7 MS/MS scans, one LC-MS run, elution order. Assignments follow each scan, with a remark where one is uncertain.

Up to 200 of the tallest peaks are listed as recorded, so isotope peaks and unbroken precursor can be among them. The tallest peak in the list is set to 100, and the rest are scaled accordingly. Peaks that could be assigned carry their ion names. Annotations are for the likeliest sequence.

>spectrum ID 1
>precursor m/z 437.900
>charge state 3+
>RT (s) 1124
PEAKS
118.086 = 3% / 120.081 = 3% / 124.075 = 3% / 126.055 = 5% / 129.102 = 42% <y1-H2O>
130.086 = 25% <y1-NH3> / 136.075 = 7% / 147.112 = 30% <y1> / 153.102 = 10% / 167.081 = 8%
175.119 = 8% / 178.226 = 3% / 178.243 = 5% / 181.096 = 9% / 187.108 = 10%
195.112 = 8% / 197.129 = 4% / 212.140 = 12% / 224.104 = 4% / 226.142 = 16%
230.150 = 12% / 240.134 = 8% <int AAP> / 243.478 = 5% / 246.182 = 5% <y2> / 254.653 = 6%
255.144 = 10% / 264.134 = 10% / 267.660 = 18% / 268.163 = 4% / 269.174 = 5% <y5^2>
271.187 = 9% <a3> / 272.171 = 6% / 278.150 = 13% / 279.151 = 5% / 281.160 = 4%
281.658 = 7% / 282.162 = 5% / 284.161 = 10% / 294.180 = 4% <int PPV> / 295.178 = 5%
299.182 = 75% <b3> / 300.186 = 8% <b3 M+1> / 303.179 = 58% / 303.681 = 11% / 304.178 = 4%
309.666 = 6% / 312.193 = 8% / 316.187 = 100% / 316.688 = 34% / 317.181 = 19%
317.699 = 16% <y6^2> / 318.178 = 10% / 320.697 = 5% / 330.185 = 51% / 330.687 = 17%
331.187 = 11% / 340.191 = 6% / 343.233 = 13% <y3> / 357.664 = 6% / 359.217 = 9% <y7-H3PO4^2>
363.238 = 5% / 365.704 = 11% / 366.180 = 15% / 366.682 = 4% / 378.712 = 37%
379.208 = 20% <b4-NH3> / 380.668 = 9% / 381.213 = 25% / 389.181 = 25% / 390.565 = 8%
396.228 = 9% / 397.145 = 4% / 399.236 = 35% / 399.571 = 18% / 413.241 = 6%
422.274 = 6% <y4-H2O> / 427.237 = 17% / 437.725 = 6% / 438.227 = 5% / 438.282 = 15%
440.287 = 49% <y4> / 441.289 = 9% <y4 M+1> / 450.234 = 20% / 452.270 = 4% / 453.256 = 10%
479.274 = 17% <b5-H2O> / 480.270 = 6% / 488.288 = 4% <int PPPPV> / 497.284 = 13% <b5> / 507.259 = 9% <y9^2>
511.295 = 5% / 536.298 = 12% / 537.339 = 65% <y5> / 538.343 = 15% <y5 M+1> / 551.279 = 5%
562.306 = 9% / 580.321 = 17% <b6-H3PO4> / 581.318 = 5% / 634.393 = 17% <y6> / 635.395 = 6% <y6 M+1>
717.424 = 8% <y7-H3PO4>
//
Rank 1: RAAPTT[Phospho]PPPPVK (98%)
PTMs: phosphorylation on T6; Elemental formula: C56H95N16O18P

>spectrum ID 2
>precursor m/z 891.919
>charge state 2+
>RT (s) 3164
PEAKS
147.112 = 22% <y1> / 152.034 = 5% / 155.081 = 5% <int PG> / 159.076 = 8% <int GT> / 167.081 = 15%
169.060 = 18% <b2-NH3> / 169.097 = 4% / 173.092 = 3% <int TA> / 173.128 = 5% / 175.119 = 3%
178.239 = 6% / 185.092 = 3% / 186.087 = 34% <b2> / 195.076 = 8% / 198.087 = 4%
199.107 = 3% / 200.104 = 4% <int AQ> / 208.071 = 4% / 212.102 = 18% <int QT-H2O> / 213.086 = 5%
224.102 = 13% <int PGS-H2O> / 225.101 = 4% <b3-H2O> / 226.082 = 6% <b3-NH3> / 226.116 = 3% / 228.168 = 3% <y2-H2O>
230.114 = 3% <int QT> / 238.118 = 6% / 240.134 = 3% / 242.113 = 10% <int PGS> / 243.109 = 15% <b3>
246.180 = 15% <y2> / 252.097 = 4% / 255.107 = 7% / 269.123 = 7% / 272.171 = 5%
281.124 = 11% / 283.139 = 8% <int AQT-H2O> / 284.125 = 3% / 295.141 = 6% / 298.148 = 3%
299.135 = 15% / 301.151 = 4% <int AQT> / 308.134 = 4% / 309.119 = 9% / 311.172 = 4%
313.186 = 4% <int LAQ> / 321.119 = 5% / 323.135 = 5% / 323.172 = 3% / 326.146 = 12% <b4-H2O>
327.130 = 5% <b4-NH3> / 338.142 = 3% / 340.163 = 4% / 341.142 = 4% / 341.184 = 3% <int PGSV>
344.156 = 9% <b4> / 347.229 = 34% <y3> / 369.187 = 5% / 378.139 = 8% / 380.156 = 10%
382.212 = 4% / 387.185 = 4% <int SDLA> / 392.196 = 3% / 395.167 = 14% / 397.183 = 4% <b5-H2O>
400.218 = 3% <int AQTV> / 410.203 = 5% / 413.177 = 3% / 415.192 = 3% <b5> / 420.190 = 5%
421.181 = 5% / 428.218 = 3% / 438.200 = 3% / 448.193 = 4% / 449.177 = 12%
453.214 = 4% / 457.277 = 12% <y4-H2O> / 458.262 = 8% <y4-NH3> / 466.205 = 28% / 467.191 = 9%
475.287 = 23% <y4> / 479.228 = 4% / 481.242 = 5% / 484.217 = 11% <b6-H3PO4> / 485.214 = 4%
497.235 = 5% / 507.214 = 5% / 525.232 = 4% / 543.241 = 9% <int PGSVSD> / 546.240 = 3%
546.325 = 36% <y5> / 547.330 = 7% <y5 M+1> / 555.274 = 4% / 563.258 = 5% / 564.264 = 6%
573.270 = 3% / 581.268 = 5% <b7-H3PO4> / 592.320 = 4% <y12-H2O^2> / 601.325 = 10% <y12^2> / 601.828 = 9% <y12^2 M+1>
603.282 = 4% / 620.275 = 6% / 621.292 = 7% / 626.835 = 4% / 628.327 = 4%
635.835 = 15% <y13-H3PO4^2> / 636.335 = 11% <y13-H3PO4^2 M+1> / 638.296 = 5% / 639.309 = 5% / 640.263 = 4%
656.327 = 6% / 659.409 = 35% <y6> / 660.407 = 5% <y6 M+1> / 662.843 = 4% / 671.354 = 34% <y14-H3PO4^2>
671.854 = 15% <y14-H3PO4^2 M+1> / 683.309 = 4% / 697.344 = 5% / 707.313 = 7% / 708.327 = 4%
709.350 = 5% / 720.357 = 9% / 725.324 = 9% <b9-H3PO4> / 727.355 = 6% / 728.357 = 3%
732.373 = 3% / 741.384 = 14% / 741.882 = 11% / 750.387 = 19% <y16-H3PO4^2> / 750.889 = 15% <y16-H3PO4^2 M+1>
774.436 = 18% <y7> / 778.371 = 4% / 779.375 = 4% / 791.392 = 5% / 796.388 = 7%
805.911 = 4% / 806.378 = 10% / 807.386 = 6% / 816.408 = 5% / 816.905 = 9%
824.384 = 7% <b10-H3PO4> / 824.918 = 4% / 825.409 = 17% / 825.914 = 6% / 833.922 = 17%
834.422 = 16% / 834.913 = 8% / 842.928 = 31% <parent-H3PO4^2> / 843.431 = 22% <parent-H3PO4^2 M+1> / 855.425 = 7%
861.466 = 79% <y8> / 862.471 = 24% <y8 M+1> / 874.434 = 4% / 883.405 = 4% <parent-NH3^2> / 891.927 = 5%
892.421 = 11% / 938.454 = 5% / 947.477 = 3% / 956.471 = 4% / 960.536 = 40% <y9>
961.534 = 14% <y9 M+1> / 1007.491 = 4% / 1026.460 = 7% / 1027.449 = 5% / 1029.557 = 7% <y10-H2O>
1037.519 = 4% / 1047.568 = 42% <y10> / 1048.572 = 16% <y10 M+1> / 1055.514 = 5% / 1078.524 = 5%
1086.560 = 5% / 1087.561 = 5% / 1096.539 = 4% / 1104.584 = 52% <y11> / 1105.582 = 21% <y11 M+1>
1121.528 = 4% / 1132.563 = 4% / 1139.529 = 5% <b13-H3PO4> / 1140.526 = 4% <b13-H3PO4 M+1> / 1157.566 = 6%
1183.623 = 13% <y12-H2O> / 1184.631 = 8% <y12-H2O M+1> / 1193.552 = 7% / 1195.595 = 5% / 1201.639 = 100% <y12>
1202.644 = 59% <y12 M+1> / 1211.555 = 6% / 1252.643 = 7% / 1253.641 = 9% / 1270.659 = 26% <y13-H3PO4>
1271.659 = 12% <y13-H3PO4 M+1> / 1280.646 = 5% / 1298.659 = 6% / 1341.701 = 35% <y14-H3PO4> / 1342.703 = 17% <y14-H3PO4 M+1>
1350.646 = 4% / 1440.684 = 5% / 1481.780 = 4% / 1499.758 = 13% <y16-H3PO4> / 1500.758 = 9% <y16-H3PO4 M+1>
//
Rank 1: GQGTAS[Phospho]PGSVSDLAQTVK (99%)
PTMs: phosphorylation on S6; Elemental formula: C70H120N21O31P

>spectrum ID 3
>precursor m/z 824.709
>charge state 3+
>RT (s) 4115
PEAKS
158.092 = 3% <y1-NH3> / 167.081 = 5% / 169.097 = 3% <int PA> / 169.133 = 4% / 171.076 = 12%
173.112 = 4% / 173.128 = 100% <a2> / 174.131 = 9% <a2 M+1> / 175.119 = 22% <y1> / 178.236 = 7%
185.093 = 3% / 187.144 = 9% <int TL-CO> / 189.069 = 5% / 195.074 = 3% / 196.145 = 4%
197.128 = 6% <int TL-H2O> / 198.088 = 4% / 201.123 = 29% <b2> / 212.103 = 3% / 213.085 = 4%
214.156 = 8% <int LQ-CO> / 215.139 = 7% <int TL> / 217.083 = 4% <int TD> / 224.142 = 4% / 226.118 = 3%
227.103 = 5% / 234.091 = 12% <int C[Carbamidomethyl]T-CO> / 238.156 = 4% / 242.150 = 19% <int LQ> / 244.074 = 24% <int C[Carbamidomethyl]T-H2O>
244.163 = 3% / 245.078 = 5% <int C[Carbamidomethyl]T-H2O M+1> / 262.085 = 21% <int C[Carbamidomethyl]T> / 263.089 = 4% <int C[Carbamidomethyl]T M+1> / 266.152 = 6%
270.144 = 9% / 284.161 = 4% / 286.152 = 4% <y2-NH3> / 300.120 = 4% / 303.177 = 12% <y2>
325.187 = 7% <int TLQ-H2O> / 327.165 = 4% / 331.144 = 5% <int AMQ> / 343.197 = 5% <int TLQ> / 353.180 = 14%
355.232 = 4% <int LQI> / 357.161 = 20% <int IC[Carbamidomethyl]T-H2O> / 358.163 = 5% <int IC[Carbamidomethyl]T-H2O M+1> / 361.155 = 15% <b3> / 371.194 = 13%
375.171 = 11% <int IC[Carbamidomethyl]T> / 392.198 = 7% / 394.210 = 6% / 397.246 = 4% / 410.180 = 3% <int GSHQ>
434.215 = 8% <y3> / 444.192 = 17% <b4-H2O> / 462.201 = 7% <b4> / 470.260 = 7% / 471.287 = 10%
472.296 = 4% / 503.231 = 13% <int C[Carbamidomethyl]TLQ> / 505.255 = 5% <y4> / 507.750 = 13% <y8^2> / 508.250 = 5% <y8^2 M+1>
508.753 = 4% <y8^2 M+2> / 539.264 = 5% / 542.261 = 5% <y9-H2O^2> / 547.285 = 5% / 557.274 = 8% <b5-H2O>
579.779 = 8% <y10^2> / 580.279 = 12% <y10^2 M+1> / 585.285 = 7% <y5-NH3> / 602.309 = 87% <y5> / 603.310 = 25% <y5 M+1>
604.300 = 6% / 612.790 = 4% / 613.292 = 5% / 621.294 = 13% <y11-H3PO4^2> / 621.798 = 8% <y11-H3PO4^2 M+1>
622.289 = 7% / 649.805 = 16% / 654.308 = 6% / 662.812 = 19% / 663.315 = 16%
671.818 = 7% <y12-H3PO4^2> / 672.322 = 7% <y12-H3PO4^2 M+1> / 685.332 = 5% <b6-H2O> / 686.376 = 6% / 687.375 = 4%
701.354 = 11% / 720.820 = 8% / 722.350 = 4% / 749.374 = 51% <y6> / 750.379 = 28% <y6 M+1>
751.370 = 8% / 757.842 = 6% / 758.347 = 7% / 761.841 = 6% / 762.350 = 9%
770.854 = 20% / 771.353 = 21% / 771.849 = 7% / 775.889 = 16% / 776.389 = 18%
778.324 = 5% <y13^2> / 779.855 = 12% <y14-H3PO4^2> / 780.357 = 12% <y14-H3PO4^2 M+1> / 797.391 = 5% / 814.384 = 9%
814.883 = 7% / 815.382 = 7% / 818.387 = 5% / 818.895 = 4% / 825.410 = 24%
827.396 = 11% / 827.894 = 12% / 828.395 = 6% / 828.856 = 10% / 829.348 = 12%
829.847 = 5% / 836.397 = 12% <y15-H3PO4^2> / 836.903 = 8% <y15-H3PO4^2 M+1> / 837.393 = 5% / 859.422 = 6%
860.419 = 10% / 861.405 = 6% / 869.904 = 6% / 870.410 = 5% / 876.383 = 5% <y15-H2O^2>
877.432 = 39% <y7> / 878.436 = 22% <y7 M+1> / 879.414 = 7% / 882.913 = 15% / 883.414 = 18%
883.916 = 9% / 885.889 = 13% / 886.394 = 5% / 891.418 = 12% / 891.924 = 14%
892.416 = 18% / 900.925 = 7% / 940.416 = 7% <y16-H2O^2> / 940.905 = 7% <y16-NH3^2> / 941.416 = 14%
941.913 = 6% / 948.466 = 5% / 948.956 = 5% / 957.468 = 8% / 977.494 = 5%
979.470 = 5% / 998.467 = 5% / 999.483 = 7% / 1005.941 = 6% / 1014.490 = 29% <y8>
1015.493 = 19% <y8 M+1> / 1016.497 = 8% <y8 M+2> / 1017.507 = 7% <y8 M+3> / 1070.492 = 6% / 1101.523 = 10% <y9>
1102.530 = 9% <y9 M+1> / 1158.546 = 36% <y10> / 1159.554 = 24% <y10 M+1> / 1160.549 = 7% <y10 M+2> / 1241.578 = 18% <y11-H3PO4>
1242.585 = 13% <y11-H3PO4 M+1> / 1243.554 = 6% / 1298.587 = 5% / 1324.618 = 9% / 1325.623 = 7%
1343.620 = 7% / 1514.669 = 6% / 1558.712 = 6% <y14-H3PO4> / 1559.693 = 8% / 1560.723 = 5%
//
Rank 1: SIC[Carbamidomethyl]TLQITDTT[Phospho]GSHQFPAMQR (95%)
PTMs: carbamidomethylation on C3 and phosphorylation on T11; Elemental formula: C100H163N30O37PS2

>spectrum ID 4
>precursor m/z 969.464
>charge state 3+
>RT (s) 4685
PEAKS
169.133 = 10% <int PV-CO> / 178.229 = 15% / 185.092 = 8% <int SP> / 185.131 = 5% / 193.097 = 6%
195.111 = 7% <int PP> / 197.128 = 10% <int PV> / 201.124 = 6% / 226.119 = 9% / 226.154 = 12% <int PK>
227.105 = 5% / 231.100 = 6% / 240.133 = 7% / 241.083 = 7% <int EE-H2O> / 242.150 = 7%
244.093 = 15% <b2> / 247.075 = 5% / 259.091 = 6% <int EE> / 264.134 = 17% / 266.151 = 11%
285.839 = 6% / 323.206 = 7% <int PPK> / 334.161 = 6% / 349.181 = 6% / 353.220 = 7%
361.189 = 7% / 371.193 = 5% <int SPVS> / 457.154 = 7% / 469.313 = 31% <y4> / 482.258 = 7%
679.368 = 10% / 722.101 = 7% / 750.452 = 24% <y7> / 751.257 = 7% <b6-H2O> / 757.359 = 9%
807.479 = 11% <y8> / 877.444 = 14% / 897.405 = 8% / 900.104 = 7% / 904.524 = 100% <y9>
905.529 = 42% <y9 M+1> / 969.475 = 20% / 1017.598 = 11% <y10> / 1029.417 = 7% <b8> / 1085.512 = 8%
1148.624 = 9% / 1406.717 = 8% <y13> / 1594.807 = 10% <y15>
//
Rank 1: NES[Phospho]KETLFSPVSTEEMLPGPPSPPKK (40%); else NESKETLFS[Phospho]PVSTEEMLPGPPSPPKK (30%); else NESKET[Phospho]LFSPVSTEEMLPGPPSPPKK (15%)
These differ only in where the modification sits.

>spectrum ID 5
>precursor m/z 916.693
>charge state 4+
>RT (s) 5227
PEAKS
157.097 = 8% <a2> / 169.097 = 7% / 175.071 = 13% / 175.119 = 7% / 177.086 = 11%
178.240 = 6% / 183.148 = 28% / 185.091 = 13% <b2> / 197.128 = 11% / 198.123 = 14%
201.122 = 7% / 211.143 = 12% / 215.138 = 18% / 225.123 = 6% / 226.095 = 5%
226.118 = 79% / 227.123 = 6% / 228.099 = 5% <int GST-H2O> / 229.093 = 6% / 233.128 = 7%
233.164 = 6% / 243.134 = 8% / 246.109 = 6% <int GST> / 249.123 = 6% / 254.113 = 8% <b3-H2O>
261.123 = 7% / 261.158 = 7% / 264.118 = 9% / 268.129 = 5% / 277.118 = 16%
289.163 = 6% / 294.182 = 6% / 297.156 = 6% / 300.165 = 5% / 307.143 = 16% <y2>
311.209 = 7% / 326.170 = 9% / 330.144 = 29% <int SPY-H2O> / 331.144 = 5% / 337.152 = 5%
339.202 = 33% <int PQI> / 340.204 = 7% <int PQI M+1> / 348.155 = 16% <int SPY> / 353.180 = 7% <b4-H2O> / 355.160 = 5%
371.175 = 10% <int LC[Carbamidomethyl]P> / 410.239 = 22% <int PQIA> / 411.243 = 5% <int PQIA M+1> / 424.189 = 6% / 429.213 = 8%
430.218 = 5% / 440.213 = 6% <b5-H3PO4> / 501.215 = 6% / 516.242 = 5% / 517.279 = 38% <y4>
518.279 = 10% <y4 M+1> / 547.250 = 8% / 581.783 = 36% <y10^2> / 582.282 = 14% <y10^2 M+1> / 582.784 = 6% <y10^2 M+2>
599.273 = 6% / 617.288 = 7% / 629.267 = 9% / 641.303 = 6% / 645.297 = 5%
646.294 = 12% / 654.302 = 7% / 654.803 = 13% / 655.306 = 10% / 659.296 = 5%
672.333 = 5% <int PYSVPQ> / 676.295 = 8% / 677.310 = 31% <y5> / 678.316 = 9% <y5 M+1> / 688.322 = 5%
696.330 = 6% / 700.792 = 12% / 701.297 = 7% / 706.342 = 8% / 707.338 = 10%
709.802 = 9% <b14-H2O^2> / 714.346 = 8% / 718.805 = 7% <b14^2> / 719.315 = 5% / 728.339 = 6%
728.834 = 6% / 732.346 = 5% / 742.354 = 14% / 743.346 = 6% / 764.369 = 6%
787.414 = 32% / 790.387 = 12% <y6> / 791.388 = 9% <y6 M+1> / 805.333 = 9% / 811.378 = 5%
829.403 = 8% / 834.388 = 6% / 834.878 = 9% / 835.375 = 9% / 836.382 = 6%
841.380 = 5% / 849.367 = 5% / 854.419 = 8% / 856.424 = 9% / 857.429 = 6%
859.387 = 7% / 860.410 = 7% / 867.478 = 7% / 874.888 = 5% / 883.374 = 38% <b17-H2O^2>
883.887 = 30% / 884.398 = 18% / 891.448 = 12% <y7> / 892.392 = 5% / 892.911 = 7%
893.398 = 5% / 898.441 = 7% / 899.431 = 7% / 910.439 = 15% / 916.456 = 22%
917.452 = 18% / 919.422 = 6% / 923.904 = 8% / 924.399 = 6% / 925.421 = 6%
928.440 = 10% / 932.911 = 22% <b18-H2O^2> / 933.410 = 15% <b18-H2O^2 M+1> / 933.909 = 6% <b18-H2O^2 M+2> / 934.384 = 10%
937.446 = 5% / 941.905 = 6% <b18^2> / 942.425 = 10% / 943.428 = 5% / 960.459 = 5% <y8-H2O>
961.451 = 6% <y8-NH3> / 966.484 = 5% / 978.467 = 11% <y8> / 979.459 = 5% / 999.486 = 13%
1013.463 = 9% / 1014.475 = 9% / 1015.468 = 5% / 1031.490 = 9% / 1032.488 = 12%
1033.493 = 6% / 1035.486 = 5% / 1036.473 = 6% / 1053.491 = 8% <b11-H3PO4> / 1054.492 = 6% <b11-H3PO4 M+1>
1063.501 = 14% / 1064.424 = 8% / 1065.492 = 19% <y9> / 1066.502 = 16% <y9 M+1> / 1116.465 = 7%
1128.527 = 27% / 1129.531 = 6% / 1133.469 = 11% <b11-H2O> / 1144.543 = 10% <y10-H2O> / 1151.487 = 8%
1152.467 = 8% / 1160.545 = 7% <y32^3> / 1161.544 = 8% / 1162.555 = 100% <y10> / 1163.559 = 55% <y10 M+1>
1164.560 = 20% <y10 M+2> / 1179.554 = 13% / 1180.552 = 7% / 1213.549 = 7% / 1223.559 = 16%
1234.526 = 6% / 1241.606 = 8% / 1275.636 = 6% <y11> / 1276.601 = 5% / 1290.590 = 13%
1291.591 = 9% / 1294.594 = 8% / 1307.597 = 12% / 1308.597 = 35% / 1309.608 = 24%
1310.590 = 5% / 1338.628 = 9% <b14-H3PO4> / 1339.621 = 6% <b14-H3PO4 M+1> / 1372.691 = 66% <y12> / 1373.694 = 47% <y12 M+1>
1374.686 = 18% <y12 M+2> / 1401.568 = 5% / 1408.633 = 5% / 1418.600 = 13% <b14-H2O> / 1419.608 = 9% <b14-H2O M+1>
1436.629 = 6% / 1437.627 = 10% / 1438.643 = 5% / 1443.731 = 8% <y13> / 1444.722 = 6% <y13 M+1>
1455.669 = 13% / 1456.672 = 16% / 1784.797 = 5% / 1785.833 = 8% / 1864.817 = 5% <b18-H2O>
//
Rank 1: SPSVS[Phospho]PDRGSTPTSPYSVPQIAPLPSSTLC[Carbamidomethyl]PIC[Carbamidomethyl]K (50%); else SPS[Phospho]VSPDRGSTPTSPYSVPQIAPLPSSTLC[Carbamidomethyl]PIC[Carbamidomethyl]K (20%); else SPSVSPDRGST[Phospho]PTSPYSVPQIAPLPSSTLC[Carbamidomethyl]PIC[Carbamidomethyl]K (5%); else SPSVSPDRGS[Phospho]TPTSPYSVPQIAPLPSSTLC[Carbamidomethyl]PIC[Carbamidomethyl]K (5%)
These differ only in where the modification sits.
Likely co-fragmented peptide: AYHEQLSVAEITNAC[Carbamidomethyl]FEPANQMVK (3+), giving 629.267: b5, 742.354: b6, 787.414: y7, 916.456: y8, 999.486: b9, 1128.527: b10, 1223.559: y10, 1241.606: b11, 1294.594: y11, 1408.633: y12

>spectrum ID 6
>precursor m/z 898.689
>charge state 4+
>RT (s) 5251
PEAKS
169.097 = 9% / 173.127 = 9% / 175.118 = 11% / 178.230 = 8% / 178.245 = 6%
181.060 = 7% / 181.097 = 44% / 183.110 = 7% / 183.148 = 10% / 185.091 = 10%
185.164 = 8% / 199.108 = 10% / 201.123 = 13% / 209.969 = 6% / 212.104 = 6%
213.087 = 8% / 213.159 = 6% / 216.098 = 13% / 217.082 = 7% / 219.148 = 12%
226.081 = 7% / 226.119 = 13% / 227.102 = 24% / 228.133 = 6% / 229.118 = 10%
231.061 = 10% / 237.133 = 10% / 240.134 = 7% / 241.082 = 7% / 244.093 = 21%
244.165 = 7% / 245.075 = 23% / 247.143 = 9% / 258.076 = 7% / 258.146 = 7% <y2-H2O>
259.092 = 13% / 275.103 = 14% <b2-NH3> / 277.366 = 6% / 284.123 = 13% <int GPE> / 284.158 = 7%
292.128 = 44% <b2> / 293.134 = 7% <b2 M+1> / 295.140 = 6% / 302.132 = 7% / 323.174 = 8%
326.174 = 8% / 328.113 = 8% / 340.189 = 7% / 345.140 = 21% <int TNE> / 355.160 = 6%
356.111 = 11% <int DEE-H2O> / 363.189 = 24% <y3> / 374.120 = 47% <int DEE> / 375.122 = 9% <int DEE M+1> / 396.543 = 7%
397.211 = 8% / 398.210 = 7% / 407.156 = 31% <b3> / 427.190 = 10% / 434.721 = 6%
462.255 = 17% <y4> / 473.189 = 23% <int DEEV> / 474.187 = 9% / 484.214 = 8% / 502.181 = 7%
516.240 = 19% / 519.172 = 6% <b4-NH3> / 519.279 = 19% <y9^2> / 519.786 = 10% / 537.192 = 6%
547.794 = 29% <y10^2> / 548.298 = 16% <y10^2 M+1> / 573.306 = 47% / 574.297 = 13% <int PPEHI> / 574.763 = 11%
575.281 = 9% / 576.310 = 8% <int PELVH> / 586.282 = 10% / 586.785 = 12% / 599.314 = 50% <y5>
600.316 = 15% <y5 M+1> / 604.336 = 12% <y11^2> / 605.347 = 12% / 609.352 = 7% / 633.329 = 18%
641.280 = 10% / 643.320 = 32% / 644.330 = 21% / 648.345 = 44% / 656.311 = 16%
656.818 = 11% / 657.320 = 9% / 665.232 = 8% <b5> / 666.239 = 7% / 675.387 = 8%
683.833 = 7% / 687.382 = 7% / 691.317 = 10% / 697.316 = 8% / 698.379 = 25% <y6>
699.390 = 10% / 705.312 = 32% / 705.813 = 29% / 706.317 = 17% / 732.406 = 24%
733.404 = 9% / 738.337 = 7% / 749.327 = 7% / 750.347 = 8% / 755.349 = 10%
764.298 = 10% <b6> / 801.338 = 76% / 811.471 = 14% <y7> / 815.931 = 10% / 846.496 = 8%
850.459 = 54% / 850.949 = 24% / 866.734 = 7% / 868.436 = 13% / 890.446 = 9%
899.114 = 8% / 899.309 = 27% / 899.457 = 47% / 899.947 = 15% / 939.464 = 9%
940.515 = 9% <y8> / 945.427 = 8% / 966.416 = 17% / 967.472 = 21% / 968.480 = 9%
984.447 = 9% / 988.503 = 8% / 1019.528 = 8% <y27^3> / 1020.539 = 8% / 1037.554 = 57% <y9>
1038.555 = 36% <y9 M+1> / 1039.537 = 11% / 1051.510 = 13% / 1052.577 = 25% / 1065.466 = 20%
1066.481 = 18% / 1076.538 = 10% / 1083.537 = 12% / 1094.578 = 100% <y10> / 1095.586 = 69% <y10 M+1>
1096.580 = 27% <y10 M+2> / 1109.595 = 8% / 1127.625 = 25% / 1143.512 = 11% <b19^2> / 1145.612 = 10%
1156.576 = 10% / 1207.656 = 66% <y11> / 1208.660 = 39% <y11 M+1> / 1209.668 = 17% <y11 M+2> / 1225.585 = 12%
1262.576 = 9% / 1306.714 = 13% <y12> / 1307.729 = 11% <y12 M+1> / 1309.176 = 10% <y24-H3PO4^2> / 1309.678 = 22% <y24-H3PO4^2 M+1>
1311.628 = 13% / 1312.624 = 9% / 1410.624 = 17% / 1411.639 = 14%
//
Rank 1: YQDEEVLPPEHIS[Phospho]PQVTNEVLGPELVHVSEK (85%); else YQDEEVLPPEHISPQVT[Phospho]NEVLGPELVHVSEK (15%)
These differ only in where the modification sits.
PTMs: phosphorylation on S13; Elemental formula: C156H244N39O56P

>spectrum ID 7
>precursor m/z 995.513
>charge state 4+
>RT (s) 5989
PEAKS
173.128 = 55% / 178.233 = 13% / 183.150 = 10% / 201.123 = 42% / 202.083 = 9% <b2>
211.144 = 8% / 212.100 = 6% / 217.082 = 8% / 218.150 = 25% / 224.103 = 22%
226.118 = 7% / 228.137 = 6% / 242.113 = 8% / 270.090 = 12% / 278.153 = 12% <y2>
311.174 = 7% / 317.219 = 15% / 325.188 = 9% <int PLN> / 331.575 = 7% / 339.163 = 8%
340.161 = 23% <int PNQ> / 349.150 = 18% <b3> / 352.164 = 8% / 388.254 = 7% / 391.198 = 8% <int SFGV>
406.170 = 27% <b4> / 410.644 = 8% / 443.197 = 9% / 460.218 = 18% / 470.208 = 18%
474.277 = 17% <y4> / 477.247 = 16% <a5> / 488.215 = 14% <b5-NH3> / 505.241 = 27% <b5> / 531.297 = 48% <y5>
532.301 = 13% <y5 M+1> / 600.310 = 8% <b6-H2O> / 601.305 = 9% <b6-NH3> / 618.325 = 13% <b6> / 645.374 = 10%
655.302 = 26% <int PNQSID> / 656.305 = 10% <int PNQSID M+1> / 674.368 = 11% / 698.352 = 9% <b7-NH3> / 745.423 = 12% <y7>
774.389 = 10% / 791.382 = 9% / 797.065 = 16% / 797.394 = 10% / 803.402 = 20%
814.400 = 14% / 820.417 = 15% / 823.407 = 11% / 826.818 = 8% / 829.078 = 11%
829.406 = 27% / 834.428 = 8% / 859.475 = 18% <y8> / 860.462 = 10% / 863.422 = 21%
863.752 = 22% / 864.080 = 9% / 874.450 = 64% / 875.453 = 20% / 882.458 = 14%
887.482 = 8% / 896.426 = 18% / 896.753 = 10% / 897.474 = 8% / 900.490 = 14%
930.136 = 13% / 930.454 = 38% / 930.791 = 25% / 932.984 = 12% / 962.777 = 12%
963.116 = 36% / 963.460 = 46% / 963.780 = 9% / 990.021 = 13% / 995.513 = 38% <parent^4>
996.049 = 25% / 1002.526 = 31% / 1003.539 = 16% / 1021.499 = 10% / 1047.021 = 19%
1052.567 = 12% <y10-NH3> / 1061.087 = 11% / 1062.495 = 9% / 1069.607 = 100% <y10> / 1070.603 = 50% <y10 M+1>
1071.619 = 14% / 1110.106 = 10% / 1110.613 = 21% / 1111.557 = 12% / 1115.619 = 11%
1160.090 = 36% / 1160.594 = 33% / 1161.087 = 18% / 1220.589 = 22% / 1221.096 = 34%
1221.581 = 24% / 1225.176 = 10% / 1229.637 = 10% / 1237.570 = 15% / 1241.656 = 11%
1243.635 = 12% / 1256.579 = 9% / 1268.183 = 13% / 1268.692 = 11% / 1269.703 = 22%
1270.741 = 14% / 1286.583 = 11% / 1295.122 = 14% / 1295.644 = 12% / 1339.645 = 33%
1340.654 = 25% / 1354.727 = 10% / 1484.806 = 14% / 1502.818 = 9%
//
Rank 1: NSFGVIPST[Phospho]PLAIHTPLMPNQSIDVSLPLNTLGPVMK (45%); else NSFGVIPSTPLAIHT[Phospho]PLMPNQSIDVSLPLNTLGPVMK (20%); else NSFGVIPS[Phospho]TPLAIHTPLMPNQSIDVSLPLNTLGPVMK (10%); else NSFGVIPSTPLAIHTPLMPNQS[Phospho]IDVSLPLNTLGPVMK (10%)
These differ only in where the modification sits.

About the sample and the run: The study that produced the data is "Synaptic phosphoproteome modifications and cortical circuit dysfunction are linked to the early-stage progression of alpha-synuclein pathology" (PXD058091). Species sampled: Mus musculus. Cortex homogenized in ammonium bicarbonate with inhibitors, acetone precipitated, reduced/alkylated (iodoethanol), barocycler trypsin digestion, C18 desalting, PolyMAC phosphopeptide enrichment; nanoLC C18 160-min gradient, Orbitrap Fusion Lumos DDA HCD. Recorded for this sample: strain: C57; material: sensorimotor cortex homogenate; treatment: alpha-synuclein preformed fibrils; time: 3 months post-injection; extract: phosphopeptide enrichment (PolyMAC). Cleavage enzyme: trypsin. Note that the data were acquired on Orbitrap Fusion Lumos with HCD fragmentation.